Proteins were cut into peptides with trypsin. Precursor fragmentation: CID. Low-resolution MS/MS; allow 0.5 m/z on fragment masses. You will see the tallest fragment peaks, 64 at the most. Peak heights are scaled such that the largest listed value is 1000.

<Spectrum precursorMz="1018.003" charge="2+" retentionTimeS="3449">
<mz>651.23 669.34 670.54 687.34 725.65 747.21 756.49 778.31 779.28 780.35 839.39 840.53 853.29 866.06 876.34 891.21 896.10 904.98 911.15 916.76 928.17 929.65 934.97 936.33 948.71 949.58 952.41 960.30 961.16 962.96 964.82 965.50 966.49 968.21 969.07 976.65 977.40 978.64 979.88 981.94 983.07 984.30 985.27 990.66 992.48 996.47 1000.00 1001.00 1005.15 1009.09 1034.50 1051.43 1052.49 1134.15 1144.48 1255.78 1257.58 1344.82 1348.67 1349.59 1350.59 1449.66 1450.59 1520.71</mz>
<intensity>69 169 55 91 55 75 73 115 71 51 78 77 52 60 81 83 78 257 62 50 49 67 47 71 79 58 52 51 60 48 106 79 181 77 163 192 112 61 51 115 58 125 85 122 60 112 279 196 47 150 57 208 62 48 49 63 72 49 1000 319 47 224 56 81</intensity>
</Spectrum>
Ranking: {"LIGSGSATPSLC(cam)ISNDDLSK": 0.99}
Cleavages seen: 8 of 19 | Measured neutral mass: 2033.991 Da
Fragment annotation: 669.34 (b8-H2O), 670.54 (b8-H2O M+1), 687.34 (b8), 756.49 (a9), 778.31 (y7), 779.28 (y7 M+1), 876.34 (y17 2+), 904.98 (y18 2+), 966.49 (b11-H2O), 1009.09 (p-H2O 2+), 1034.50 (y9-NH3), 1051.43 (y9), 1052.49 (y9 M+1), 1144.48 (b12), 1257.58 (b13), 1348.67 (y12), 1349.59 (y12 M+1), 1449.66 (y13), 1450.59 (y13 M+1), 1520.71 (y14)